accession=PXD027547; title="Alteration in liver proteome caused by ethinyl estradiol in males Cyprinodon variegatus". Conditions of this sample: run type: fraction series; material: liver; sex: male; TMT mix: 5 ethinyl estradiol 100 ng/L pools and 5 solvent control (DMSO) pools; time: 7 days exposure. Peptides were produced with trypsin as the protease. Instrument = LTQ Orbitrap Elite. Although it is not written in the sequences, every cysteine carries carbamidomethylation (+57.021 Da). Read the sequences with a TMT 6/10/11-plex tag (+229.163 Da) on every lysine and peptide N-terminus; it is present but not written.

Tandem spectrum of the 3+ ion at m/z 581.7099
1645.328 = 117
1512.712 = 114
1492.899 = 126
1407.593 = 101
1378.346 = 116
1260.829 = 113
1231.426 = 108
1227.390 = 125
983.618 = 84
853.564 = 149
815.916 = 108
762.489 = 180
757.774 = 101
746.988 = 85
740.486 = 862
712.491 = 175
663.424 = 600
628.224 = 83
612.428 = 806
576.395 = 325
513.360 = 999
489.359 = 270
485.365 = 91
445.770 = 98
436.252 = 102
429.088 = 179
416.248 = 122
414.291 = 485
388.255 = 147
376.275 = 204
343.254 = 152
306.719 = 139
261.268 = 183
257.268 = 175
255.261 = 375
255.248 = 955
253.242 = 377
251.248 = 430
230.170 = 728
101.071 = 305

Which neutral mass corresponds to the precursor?
Evaluating 3 × (m/z − 1.00728) gives 1742.108 Da.

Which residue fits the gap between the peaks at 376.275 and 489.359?
Gap 113.084: leucine or isoleucine (L/I), residue mass 113.084.

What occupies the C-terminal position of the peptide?
Lysine, symbol K.

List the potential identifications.
* LAVVQLQVSSLK	0.99

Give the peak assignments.
- immonium Q, 101.07
- whole tag, 230.17
- b1, 343.25
- y1, 376.28
- b2, 414.29
- a3, 485.37
- y2, 489.36
- b3, 513.36
- y3, 576.40
- b4, 612.43
- y4, 663.42
- a5, 712.49
- b5, 740.49
- y5, 762.49
- b6, 853.56

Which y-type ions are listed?
y1, y2, y3, y4 and y5.

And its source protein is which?
omega-amidase (A0A3Q2FXU1), residues 13 to 24.

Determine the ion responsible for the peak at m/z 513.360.
At m/z 513.360 the ion is b3, which denotes the first 3 residues (LAV), charge 1+.